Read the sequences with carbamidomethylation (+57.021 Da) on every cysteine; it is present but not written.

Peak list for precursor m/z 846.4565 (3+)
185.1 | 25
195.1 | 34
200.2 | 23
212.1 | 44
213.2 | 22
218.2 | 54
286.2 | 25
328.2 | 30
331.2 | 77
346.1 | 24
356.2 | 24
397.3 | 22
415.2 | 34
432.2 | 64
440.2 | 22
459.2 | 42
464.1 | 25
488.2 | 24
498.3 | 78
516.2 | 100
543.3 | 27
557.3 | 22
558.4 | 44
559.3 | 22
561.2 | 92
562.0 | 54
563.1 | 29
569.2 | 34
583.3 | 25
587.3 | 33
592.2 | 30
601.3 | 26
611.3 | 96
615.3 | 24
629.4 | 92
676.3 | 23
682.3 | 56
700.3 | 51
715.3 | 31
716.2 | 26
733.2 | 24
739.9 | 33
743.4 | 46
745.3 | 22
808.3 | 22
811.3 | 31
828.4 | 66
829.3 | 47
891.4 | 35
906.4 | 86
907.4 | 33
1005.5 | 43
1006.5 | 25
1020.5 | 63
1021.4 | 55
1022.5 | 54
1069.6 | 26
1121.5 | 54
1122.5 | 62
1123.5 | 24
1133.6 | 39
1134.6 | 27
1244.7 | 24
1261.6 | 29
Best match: VGNEYVTKGQTVQQVYNAVGALAK (good, 90%)
Modified residues: none
Formula: C112H181N31O36
Mass error: +7.5 ppm
Backbone bonds with an ion: 12 of 23
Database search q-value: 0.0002
Measured neutral mass: 2536.348 Da
Peak assignments:
185.1 | 25 = ?
195.1 | 34 = ?
200.2 | 23 = y2-18
212.1 | 44 = ?
213.2 | 22 = ?
218.2 | 54 = y2
286.2 | 25 = ?
328.2 | 30 = ?
331.2 | 77 = y3
346.1 | 24 = ?
356.2 | 24 = ?
397.3 | 22 = ?
415.2 | 34 = ?
432.2 | 64 = ?
440.2 | 22 = ?
459.2 | 42 = y5
464.1 | 25 = ?
488.2 | 24 = ?
498.3 | 78 = ?
516.2 | 100 = ?
543.3 | 27 = ?
557.3 | 22 = ?
558.4 | 44 = y6
559.3 | 22 = ?
561.2 | 92 = ?
562.0 | 54 = ?
563.1 | 29 = ?
569.2 | 34 = ?
583.3 | 25 = ?
587.3 | 33 = ?
592.2 | 30 = ?
601.3 | 26 = ?
611.3 | 96 = ?
615.3 | 24 = ?
629.4 | 92 = y7
676.3 | 23 = ?
682.3 | 56 = ?
700.3 | 51 = ?
715.3 | 31 = ?
716.2 | 26 = ?
733.2 | 24 = ?
739.9 | 33 = ?
743.4 | 46 = y8
745.3 | 22 = b7-18
808.3 | 22 = ?
811.3 | 31 = ?
828.4 | 66 = ?
829.3 | 47 = ?
891.4 | 35 = b8
906.4 | 86 = y9
907.4 | 33 = y9 isotope
1005.5 | 43 = y10
1006.5 | 25 = y10 isotope
1020.5 | 63 = ?
1021.4 | 55 = ?
1022.5 | 54 = ?
1069.6 | 26 = y20^2
1121.5 | 54 = ?
1122.5 | 62 = ?
1123.5 | 24 = ?
1133.6 | 39 = y11
1134.6 | 27 = y11 isotope
1244.7 | 24 = y12-17
1261.6 | 29 = y12

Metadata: Source organism: Homo sapiens. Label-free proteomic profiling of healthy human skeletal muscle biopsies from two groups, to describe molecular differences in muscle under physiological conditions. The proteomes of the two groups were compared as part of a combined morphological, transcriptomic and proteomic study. Cryosections lysed in SDS buffer with sonication, reduced (TCEP), alkylated (IAA), S-Trap trypsin digestion; nano-LC C18 120 min gradient, DIA acquisition on Orbitrap with iRT standards; MaxQuant library-based LFQ. Sample details: material: skeletal muscle biopsy; clinical group: healthy (no neuromuscular disorder); extract: whole tissue protein lysate, tryptic digest. For digestion, trypsin was used. Data were collected with HCD fragmentation on Orbitrap Fusion Lumos. MS2 resolution: low (0.5 m/z tolerance).